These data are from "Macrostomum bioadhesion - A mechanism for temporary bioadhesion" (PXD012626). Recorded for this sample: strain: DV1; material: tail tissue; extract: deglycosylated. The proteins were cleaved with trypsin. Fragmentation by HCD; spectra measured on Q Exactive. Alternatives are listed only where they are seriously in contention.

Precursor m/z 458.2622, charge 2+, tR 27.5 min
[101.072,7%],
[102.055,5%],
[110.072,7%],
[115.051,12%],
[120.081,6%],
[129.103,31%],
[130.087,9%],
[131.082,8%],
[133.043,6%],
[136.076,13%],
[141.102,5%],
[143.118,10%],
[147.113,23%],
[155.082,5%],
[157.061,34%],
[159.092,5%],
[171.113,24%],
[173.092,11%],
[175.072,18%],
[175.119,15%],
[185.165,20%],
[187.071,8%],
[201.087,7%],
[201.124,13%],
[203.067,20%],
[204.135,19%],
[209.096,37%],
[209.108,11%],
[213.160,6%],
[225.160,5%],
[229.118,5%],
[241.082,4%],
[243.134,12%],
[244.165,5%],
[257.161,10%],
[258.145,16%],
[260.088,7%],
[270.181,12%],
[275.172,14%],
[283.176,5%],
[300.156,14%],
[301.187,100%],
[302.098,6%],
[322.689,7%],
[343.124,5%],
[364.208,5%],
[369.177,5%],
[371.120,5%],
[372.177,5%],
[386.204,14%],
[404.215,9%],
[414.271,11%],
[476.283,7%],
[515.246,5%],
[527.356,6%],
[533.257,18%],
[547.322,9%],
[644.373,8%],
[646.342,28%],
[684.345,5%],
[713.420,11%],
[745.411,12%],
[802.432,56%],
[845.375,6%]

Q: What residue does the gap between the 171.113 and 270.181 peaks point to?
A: Observed difference: 99.068. Matching residue: valine (V). Residue mass: 99.068.

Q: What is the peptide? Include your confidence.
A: {"IGVLEEQK": "99%"}

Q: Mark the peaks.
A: [(101.072, "immonium Q"), (102.055, "immonium E"), (129.103, "y_1-H2O"), (130.087, "y_1-NH3"), (143.118, "a_2"), (147.113, "y_1"), (171.113, "b_2"), (257.161, "y_2-H2O"), (258.145, "y_2-NH3"), (270.181, "b_3"), (275.172, "y_2"), (372.177, "internal LEE"), (386.204, "y_3-H2O"), (404.215, "y_3"), (515.246, "y_4-H2O"), (533.257, "y_4"), (646.342, "y_5"), (745.411, "y_6"), (802.432, "y_7")]

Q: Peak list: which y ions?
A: y1, y2, y3, y4, y5, y6 and y7.

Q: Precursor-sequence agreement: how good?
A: Error +2.8 ppm vs. calculated m/z 458.2609.

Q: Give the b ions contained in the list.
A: b2 and b3.

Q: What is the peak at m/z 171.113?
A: m/z 171.113 is due to b_2, that is, the first 2 residues (IG), charge 1+.